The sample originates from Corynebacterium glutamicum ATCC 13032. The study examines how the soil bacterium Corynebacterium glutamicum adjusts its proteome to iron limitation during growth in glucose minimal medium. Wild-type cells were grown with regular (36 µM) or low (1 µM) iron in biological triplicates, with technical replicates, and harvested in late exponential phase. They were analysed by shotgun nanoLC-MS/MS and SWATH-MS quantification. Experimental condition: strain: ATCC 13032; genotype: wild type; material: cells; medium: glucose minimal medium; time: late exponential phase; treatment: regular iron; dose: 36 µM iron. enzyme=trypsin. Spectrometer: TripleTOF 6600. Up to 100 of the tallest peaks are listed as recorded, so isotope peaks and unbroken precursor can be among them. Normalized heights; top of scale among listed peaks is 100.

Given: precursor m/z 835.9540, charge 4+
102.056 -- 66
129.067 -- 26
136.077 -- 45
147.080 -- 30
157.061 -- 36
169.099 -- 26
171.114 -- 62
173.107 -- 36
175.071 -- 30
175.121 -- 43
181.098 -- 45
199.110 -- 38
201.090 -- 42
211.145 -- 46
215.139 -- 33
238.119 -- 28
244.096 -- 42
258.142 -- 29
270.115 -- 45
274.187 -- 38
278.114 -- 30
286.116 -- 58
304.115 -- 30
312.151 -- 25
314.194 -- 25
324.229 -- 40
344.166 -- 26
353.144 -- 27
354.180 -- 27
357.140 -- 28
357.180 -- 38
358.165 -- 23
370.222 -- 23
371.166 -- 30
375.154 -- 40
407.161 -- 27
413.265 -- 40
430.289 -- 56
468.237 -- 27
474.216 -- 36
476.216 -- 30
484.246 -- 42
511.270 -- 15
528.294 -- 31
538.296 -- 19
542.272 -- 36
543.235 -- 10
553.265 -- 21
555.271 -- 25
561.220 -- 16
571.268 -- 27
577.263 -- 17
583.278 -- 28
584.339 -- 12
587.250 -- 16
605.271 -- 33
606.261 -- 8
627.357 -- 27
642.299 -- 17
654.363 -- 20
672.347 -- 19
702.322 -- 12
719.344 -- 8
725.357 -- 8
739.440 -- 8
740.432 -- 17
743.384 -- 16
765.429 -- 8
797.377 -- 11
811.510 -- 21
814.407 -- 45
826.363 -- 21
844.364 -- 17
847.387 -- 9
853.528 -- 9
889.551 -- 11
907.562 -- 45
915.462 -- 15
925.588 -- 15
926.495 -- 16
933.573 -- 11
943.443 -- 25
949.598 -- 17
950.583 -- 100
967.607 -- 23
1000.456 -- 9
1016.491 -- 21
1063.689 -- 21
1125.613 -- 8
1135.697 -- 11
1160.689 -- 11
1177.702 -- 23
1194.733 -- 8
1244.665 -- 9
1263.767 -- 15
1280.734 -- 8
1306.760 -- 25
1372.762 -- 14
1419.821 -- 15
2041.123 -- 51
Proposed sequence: SSEAVDATTLVIIPTYNELENLPLIVDRVR
Est. probability: 90%
Modifications: none
Molecular formula: C148H246N38O49
Calculated mass: 3339.7926 Da
Precursor mass error: -1.7 ppm
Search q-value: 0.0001
Measured neutral mass: 3339.787 Da
Order taken from the database: D6-I13, P14-E20, N21-L22, P23-D27
Matched peaks: y1 175.121, y2 274.187, y3 430.289, y8 967.607, y10 1194.733, y17 2041.123, b2 175.071, b3 304.115, b4 375.154, b5 474.216, y3-NH3 413.265, y4-NH3 528.294, y5-NH3 627.357, y6-NH3 740.432, y7-NH3 853.528, y8-H2O 949.598, y8-NH3 950.583, y10-NH3 1177.702, y11-NH3 1306.760, y12-NH3 1419.821, y19-NH3^2+ 1125.613, b2-H2O 157.061, b4-H2O 357.140, b9-H2O 844.364, int(IIP) 324.229, int(NEL) 357.180, int(PTYN) 476.216, imm(E) 102.056, imm(Y) 136.077